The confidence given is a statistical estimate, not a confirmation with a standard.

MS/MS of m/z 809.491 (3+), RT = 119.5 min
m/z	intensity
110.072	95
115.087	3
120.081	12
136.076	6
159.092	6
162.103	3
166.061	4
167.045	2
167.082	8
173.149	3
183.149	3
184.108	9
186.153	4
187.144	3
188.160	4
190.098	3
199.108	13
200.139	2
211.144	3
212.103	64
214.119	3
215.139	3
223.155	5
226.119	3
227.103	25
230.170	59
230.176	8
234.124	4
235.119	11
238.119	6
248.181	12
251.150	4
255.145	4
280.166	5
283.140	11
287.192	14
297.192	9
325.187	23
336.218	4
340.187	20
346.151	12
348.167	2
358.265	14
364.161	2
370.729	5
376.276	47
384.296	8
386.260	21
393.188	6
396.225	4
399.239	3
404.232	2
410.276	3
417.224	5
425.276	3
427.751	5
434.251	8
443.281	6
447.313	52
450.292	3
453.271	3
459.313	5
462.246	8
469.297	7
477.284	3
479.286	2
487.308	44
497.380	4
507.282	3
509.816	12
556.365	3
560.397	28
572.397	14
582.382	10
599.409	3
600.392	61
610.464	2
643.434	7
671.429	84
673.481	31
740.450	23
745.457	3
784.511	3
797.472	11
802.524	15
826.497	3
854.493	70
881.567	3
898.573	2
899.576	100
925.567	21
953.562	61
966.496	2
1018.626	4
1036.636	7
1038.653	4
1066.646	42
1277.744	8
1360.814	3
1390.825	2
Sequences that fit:
#1 (+229.16)-GVTIAS(-18.01)GGVLPNIHPELLAK(+229.16) (probable)
Mods: a TMT 6/10/11-plex tag on the N-terminus, dehydration on S6 and a TMT 6/10/11-plex tag on K20; Chemical formula: C106[13C]8H190N26[15N]2O29; Share of listed intensity explained: 86%; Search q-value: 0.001; Protein match: Core histone macro-H2A.1 (MACROH2A1, O75367); Location: 97-116; Protein's organism: Homo sapiens
Fragment annotation: 110.072 imm. H, 183.149 internal LP-CO, 184.108 internal PN-CO, 187.144 internal TI-CO, 199.108 internal PE-CO, 211.144 internal LP, 212.103 internal PN, 214.119 internal GGV, 215.139 internal TI, 223.155 internal IH-CO, 227.103 internal PE, 230.170 whole tag, 235.119 internal HP, 251.150 internal IH, 283.140 internal S(-18.01)GGV, 287.192 b1+, 325.187 internal LPN, 340.187 internal PEL, 346.151 internal HPE-H2O, 358.265 a2+, 364.161 internal HPE, 376.276 y1+, 386.260 b2+, 447.313 y2+, 450.292 y6++, 453.271 internal PELL, 459.313 a3+, 462.246 internal PNIH, 469.297 b3-H2O+, 487.308 b3+, 509.816 y7-H2O++, 560.397 y3+, 572.397 a4+, 582.382 b4-H2O+, 600.392 b4+, 643.434 a5+, 671.429 b5+, 673.481 y4+, 740.450 b6+, 784.511 y5-H2O+, 797.472 b7+, 802.524 y5+, 826.497 a8+, 854.493 b8+, 881.567 y6-H2O+, 899.576 y6+, 925.567 a9+, 953.562 b9+, 1018.626 y7-H2O+, 1036.636 y7+, 1038.653 a10+, 1066.646 b10+, 1277.744 b12+, 1360.814 y10+, 1390.825 b13+

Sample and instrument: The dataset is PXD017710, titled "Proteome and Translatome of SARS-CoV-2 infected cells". The material is from Homo sapiens. Digest: trypsin. These are HCD spectra acquired on Q Exactive HF.